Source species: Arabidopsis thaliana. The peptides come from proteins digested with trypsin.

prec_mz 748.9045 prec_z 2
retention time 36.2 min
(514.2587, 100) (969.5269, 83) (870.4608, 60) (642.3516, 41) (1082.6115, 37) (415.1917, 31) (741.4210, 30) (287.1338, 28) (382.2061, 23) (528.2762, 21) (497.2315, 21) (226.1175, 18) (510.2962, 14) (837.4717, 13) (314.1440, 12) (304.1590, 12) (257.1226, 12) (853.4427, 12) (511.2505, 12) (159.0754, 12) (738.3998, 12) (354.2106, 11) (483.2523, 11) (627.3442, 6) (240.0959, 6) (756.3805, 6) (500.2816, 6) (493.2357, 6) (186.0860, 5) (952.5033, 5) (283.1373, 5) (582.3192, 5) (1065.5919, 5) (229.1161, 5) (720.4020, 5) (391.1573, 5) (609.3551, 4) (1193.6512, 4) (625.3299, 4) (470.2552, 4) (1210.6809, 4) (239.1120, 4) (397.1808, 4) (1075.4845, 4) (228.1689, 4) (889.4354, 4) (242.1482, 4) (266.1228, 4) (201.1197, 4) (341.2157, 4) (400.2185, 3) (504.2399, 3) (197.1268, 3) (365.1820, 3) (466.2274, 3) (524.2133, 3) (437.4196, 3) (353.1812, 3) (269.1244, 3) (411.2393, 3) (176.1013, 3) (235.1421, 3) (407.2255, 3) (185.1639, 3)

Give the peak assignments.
{"514.2587": "y5+", "642.3516": "y6+ +K", "741.4210": "y7+ +V", "870.4608": "y8+ +E", "969.5269": "y9+ +V", "1082.6115": "y10+ +L", "1210.6809": "y11+ +Q", "159.0754": "b2+ +TG", "287.1338": "b3+ +Q", "415.1917": "b4+ +Q", "528.2762": "b5+ +L", "627.3442": "b6+ +V", "756.3805": "b7+ +E", "497.2315": "y5-NH3+", "625.3299": "y6-NH3+", "853.4427": "y8-NH3+", "952.5033": "y9-NH3+", "1065.5919": "y10-NH3+", "1193.6512": "y11-NH3+", "269.1244": "b3-H2O+", "397.1808": "b4-H2O+", "511.2505": "b5-NH3+", "500.2816": "a5+", "186.0860": "internal GQ", "226.1175": "internal PQ", "228.1689": "internal VK", "229.1161": "internal VE", "242.1482": "internal QL", "257.1226": "internal QQ", "283.1373": "internal PQG", "314.1440": "internal GQQ", "341.2157": "internal QLV", "354.2106": "internal KPQ", "382.2061": "internal PQGV", "470.2552": "internal QLVE"}

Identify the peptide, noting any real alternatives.
  TGQQLVEVKPQGVN, 0.99